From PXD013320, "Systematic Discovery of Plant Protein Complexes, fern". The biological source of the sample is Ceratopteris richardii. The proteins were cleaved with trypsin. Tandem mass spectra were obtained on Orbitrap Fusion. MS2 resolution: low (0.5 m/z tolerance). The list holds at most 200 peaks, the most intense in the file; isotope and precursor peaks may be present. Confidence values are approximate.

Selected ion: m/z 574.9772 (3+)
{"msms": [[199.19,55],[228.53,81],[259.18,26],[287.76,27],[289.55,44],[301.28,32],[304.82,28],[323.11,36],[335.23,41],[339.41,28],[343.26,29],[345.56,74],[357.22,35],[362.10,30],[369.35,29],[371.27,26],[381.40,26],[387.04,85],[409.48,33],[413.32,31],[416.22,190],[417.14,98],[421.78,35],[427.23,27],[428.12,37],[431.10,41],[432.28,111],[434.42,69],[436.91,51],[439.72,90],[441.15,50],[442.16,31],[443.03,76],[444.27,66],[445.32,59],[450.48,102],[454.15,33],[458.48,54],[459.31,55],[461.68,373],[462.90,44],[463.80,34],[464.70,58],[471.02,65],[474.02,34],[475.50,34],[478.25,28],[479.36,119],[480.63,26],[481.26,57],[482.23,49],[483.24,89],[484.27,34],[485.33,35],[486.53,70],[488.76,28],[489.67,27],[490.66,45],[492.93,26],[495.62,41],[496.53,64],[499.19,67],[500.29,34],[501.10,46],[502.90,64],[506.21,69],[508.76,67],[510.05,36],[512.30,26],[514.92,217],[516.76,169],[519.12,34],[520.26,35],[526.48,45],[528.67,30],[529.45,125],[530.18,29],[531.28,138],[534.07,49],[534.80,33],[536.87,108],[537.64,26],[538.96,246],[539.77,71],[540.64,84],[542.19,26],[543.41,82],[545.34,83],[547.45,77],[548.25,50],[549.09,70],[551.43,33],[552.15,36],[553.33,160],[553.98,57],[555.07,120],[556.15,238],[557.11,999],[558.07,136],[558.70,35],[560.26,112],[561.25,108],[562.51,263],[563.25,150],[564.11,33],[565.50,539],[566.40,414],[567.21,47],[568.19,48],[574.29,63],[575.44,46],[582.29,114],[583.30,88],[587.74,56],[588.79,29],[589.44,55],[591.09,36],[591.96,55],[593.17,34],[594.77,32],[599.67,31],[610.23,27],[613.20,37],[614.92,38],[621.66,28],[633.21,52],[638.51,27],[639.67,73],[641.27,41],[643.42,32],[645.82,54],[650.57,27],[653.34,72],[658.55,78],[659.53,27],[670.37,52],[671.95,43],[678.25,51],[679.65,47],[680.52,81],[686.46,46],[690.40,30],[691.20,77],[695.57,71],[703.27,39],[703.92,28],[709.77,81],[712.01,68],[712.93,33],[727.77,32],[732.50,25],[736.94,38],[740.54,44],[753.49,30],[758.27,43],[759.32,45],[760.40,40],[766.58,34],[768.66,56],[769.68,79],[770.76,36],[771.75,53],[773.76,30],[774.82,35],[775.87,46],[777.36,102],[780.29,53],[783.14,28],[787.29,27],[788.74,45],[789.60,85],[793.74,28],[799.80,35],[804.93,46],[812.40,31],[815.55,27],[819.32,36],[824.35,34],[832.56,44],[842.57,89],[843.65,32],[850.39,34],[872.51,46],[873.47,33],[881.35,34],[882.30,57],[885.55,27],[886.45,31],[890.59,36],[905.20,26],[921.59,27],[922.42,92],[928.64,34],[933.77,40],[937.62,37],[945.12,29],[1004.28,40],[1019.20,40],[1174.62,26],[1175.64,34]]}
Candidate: LGHGNSSDLFIPQPIK
Confidence in the match: very strong, 99%
Modifications: none; Molecular formula: C78H123N21O23; Calculated mass: 1721.9101 Da; Precursor mass error: -0.2 ppm; Bonds covered: 5 of 15; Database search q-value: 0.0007; Protein: RCC1-like domain-containing protein (KP509_38G035100, A0A8T2Q3J7); Position in protein: 96-111; Species: Ceratopteris richardii; Precursor neutral mass: 1721.910 Da; Order not shown by the fragments: L1-G2, H3-N5, S6-L9, P12-K16
Marked peaks: b9-18^2+ = 432.28 | b5 = 479.36 | b10^2+ = 514.92 | b11-18^2+ = 562.51 | y5-17 = 565.50 | y5 = 582.29 | y6 = 695.57 | y14^2+ = 777.36 | y7 = 842.57 | y7 isotope = 843.65